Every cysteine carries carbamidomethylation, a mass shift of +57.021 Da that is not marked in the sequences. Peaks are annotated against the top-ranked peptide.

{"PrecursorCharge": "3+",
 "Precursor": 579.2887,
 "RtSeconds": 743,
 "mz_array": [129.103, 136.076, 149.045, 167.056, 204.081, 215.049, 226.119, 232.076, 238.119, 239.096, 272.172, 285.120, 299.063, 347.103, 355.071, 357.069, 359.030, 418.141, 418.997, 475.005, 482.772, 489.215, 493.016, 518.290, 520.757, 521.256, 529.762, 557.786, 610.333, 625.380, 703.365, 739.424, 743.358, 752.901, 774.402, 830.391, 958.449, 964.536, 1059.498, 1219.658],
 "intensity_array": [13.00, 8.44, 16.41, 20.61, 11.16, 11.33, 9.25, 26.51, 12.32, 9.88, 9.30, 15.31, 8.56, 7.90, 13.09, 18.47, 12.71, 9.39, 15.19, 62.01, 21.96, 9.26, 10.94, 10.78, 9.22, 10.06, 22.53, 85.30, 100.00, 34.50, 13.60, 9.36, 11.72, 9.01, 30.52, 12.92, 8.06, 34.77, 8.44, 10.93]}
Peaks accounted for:
  129.103 y1-H2O+
  204.081 a2+
  232.076 b2+
  347.103 internal-CEG
  418.141 b4+
  482.772 y8++
  518.290 y9++
  610.333 y11++
  625.380 y5+
  739.424 y6+
  752.901 y14++
  964.536 y8+
  1219.658 y11+
Match: ACEGVPSAPQNPPQRK (highly likely, 90%)
Mods: only the fixed ones; Chemical formula: C72H118N24O24S; Calculated monoisotopic mass: 1734.8472 Da; Precursor error: -1.7 ppm; Share of listed intensity explained: 39%; Bond coverage: 7 of 15; From protein: Histone-lysine N-methyltransferase SETD5 (SETD5, Q9C0A6); Location: 1049-1064; Species: Homo sapiens; Neutral mass: 1734.844 Da; Order not shown by the fragments: A1-C2, E3-G4, P6-S7, P9-Q10, P12-K16

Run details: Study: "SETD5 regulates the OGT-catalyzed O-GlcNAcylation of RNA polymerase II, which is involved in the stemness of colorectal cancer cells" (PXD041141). The specimen is from Homo sapiens. Anti-FLAG immunoprecipitation of SETD5, SDS-PAGE band excision, in-gel tryptic digestion; nanoLC C18 on an Orbitrap Fusion Lumos with HCD and oxonium-ion-triggered EThcD, data-dependent acquisition. Protein digestion was performed with trypsin. Peptides were fragmented with HCD and the spectra were recorded on Orbitrap Fusion Lumos.